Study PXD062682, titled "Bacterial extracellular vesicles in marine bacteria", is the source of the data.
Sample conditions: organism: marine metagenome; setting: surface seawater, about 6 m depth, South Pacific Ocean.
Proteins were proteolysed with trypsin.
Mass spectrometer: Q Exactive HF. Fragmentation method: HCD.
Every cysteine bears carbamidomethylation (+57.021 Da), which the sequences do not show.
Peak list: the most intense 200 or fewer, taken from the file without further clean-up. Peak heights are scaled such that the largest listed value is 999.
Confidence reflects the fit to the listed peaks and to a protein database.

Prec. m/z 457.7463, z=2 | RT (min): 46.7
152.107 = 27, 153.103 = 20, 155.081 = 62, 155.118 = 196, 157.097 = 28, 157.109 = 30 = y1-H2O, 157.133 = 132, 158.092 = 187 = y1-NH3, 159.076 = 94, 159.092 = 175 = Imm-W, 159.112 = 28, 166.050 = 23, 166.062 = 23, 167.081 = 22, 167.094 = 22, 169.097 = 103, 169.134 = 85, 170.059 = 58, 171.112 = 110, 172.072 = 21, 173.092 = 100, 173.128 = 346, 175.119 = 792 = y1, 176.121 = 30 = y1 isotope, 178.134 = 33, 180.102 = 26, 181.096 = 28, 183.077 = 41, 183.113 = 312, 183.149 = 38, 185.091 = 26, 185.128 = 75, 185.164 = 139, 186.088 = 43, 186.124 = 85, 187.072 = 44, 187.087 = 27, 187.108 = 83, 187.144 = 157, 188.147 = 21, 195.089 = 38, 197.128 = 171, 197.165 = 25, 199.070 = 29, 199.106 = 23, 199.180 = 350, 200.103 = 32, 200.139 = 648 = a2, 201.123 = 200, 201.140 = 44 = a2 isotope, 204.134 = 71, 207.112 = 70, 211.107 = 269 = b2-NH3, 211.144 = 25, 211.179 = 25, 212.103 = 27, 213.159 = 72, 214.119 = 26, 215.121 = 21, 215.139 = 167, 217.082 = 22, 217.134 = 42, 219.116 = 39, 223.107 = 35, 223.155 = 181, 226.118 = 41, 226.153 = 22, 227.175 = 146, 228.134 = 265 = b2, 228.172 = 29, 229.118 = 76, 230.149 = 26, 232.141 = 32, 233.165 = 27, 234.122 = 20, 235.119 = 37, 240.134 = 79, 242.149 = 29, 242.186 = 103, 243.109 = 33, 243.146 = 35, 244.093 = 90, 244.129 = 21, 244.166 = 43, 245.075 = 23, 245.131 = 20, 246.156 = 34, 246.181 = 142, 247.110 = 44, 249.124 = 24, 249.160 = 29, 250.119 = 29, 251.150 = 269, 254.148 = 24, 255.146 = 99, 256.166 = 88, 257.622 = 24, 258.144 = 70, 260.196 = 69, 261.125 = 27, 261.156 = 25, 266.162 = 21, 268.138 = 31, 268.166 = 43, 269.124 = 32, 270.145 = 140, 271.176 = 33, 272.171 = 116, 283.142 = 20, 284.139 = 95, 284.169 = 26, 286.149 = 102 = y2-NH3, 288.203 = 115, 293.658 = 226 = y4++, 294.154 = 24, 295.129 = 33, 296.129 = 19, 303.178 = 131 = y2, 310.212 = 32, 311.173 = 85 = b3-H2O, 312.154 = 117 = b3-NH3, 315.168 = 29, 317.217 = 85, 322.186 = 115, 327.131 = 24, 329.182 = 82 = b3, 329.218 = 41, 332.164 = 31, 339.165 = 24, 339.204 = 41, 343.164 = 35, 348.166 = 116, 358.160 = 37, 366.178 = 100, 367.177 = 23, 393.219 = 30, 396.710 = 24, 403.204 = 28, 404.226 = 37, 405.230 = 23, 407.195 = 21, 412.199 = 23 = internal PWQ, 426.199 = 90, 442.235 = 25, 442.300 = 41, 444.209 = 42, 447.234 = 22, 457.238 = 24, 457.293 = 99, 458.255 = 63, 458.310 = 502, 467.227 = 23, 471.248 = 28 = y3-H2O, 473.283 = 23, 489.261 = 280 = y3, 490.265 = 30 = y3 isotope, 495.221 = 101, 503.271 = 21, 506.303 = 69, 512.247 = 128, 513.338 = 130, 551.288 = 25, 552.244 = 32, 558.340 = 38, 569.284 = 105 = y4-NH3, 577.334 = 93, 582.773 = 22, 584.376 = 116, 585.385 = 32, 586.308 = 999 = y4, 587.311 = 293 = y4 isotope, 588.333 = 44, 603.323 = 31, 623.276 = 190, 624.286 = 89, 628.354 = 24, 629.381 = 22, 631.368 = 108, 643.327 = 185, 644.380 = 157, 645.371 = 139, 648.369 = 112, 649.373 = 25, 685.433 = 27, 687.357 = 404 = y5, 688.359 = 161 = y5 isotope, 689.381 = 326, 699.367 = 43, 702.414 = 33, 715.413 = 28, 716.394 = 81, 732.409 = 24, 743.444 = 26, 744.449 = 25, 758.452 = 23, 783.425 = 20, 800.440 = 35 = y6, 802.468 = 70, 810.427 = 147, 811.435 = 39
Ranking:
* NLTPWQR, probability 0.98
PTMs: none
Calculated monoisotopic mass: 913.4770 Da
Bonds covered: 6 of 6
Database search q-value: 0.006
Neutral mass: 913.478 Da
Order not shown by the fragments: none